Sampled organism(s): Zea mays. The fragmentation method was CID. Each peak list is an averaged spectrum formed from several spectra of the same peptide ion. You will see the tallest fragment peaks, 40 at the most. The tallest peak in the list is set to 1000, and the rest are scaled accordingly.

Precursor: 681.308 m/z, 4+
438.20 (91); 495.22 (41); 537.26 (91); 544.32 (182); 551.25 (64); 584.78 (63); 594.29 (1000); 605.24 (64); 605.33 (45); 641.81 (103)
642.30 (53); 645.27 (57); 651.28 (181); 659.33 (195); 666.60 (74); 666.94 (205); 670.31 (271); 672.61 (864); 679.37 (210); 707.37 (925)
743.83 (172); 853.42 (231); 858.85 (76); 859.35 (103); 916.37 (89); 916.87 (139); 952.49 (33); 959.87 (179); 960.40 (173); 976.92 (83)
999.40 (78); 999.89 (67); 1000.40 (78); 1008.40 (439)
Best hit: AHGTAVGLPSDDDM(+15.99)GNSEVGHN(+0.98)ALGAGR
Certainty: 99%
Mods: oxidation on M14 and deamidation on N22; Chemical formula: C109H172N36O44S; Matched intensity: 85%
Assigned peaks: [(438.20, "b5"), (537.26, "b6"), (544.32, "y6"), (584.78, "y12(2+)"), (594.29, "b7"), (641.81, "y13(2+)"), (642.30, "y7-NH3"), (659.33, "y7"), (670.31, "y14(2+)"), (672.61, "y20(3+)"), (679.37, "a8"), (707.37, "b8"), (743.83, "y15(2+)"), (853.42, "y9"), (858.85, "y17(2+)"), (859.35, "y17(2+) iso1"), (916.37, "y18(2+)"), (916.87, "y18(2+) iso1"), (952.49, "y10"), (959.87, "y19(2+)"), (999.40, "y20-H2O(2+)"), (999.89, "y20-NH3(2+)"), (1000.40, "y20-NH3(2+) iso1"), (1008.40, "y20(2+)")]